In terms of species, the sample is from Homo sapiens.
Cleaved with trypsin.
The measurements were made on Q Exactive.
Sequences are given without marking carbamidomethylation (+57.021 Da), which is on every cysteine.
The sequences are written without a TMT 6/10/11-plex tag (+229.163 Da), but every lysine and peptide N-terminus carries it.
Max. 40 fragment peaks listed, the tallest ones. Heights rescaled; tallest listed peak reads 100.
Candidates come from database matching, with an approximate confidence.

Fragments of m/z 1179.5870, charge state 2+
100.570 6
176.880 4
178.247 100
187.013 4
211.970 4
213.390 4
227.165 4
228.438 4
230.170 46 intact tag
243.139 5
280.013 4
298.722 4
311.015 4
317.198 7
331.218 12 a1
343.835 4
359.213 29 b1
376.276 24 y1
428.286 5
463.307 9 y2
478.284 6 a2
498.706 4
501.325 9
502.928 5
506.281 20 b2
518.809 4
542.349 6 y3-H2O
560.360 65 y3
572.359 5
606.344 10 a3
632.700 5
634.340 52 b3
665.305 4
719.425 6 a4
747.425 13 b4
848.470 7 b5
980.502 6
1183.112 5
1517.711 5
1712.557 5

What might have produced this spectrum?
1. EFQITCGPDSFATDPSK [99%]

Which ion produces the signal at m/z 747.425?
m/z: 747.425 | Ion: b4 | Description: the first 4 residues (EFQI), charge 1+

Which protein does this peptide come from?
Presequence protease, mitochondrial (PITRM1, Q5JRX3), residues 308 to 324.